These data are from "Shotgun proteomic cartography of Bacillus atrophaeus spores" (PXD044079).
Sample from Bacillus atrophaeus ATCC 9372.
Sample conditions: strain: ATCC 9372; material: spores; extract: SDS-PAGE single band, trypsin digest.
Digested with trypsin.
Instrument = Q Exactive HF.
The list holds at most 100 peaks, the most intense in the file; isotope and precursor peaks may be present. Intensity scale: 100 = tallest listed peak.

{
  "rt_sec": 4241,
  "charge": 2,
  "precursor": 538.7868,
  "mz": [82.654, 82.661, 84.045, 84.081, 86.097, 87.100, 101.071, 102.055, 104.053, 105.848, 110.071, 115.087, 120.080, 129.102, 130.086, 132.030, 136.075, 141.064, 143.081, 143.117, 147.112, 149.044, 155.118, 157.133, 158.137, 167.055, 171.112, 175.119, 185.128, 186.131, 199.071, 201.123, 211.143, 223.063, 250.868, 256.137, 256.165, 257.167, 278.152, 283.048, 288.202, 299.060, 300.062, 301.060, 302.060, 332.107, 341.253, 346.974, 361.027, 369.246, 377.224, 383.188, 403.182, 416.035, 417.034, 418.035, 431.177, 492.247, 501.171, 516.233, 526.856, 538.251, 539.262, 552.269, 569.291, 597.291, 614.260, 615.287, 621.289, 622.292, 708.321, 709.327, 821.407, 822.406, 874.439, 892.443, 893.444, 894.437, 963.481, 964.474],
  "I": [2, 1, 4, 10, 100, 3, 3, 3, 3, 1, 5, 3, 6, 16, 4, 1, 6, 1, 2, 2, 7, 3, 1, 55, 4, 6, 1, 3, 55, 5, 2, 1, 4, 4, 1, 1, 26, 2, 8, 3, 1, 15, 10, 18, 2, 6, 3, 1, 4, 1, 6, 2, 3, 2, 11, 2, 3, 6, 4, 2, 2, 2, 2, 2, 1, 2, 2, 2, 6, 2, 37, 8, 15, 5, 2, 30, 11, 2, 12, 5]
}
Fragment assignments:
y1 +K	147.112
y2 +M	278.152
y3 +V	377.224
y4 +D	492.247
y5 +E	621.289
y6 +S	708.321
y7 +L	821.407
y8 +A	892.443
y9 +A	963.481
b2 +LA	185.128
b3 +A	256.165
b4 +L	369.246
y1-H2O	129.102
y1-NH3	130.086
y8-H2O	874.439
a2	157.133
a4	341.253
int(AA-CO)	115.087
int(AA)	143.081
int(LS)	201.123
int(SED)	332.107
int(SEDV)	431.177
imm(E-H2O)	84.045
imm(K-NH3)	84.081
imm(L/I)	86.097
imm(E)	102.055
imm(M)	104.053
imm(L/I) isotope	87.100
a2 isotope	158.137
b2 isotope	186.131
b3 isotope	257.167
y5 isotope	622.292
y6 isotope	709.327
y7 isotope	822.406
y8 isotope	893.444
First choice: LAALSEDVMK (prob. 99%)
PTMs: none | Precursor mass error: +0.7 ppm | Share of listed intensity explained: 75% | Bonds covered: 9 of 9 | Taxon: Bacillus atrophaeus | Residues the ladder does not order: none